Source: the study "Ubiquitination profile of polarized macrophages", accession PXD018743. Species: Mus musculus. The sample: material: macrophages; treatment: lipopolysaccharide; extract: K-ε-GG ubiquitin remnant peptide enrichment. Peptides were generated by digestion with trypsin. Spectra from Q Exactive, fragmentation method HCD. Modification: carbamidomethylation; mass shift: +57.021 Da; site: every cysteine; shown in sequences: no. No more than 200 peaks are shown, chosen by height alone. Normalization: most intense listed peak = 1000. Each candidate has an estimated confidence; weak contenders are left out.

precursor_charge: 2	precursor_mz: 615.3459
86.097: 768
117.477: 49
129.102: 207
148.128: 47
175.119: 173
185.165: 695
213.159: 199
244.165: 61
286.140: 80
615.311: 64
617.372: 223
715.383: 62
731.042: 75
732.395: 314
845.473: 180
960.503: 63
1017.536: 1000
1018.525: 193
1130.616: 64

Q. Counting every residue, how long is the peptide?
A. Residues: 10.

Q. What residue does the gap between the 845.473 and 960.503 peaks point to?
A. The peaks are 115.030 apart, matching aspartate (D) with residue mass 115.027.

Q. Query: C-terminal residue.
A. Arginine (R)

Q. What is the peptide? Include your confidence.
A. VIGDLDTVK(+114.04)R
Estimated confidence: 0.99
Could also be: none

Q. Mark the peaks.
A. 86.10 -> L/I immonium; 175.12 -> y1; 185.17 -> a2; 213.16 -> b2; 286.14 -> int(IGD); 617.37 -> y4; 715.38 -> y5-17; 732.40 -> y5; 845.47 -> y6; 960.50 -> y7; 1017.54 -> y8; 1130.62 -> y9

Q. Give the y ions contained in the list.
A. y1, y4, y5, y6, y7, y8 and y9.

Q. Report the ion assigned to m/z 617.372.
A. The identity of the m/z 617.372 peak is y4: the last 4 residues (TVKR), charge 1+.

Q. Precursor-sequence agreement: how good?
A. The calculated m/z comes out at 615.3461, for an error of -0.2 ppm.

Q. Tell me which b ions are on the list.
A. b2.